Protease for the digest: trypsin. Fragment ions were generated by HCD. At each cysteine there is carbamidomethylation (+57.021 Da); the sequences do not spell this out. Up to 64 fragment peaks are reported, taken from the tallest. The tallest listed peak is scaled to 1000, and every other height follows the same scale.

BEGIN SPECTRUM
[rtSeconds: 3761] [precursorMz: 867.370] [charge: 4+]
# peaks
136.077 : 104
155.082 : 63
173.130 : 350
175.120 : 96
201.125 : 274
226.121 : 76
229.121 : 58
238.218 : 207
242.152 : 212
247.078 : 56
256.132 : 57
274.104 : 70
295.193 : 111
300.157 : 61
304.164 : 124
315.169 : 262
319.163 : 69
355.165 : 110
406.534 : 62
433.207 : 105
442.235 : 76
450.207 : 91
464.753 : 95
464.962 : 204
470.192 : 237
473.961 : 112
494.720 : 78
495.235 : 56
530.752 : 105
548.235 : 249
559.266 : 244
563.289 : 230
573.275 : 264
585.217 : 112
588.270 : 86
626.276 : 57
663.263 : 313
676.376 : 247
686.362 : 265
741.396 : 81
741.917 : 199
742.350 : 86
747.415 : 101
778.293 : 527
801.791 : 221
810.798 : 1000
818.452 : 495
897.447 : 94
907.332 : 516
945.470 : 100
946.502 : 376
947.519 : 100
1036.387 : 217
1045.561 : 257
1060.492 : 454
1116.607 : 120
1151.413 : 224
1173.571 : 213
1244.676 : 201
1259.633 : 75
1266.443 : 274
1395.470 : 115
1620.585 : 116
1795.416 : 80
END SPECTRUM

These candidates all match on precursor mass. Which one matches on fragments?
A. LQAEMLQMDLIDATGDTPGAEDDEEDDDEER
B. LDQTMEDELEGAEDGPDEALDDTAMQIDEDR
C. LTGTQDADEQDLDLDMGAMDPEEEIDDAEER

Select A (LQAEMLQMDLIDATGDTPGAEDDEEDDDEER).

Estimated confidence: confident, 99%
Annotated peaks:
PG internal	155.082
y_1	175.120
DL-CO internal	201.125
PGA internal	226.121
DL internal	229.121
b_2	242.152
MD internal	247.078
TPG internal	256.132
TGD internal	274.104
IDA internal	300.157
y_2	304.164
PGAE internal	355.165
y_3	433.207
b_4	442.235
PGAED internal	470.192
y_4	548.235
b_5	573.275
PGAEDD internal	585.217
y_5	663.263
b_6	686.362
y_6	778.293
y_14-H2O++	801.791
y_14++	810.798
y_7	907.332
b_8	945.470
y_8	1036.387
b_9	1060.492
y_9	1151.413
b_10	1173.571
y_10	1266.443
y_11	1395.470
y_14	1620.585